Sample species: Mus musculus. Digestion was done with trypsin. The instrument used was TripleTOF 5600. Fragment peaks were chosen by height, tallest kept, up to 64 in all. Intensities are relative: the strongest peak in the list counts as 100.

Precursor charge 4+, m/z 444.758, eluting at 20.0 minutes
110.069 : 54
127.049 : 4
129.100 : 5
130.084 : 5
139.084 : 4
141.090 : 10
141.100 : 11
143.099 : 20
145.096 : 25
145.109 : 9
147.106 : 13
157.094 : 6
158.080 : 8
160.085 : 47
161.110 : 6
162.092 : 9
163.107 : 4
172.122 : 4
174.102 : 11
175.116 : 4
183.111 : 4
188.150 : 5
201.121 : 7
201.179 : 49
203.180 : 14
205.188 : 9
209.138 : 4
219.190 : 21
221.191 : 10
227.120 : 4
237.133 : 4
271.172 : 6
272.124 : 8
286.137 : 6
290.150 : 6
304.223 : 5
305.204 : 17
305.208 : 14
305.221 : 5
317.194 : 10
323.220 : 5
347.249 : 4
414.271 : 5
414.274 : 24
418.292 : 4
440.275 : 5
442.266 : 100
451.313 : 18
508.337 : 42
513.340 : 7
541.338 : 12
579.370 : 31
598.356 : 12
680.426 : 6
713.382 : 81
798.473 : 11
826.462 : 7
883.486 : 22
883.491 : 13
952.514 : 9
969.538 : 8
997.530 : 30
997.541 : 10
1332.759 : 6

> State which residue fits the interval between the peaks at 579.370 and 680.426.
Difference 101.056, in line with threonine (T) (residue mass 101.048).

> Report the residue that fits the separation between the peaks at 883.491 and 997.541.
The interval measures 114.050 and matches asparagine (N), residue mass 114.043.

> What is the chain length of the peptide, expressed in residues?
Residues: 12.

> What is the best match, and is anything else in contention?
[+304.2054]-HVGDLGNVTAGK[+304.2054]
Probability correct: 99%

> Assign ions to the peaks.
451.313 is y1, 508.337 is y2, 579.370 is y3, 680.426 is y4, 442.266 is b1, 541.338 is b2, 271.172 is b2²⁺, 598.356 is b3, 713.382 is b4, 826.462 is b5, 883.491 is b6, 997.541 is b7, 414.274 is a1, 513.340 is a2, 798.473 is a5, 969.538 is a7, 129.100 is int. VG-CO, 157.094 is int. VG, 183.111 is int. VT-H2O, 201.121 is int. VT, 272.124 is int. VGD, 286.137 is int. GDL, 110.069 is imm H, 305.208 is whole tag

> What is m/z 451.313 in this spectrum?
Ion y1 is the peak at m/z 451.313: the last residue (K), charge 1+.

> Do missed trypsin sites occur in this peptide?
None.

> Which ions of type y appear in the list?
y1, y2, y3 and y4.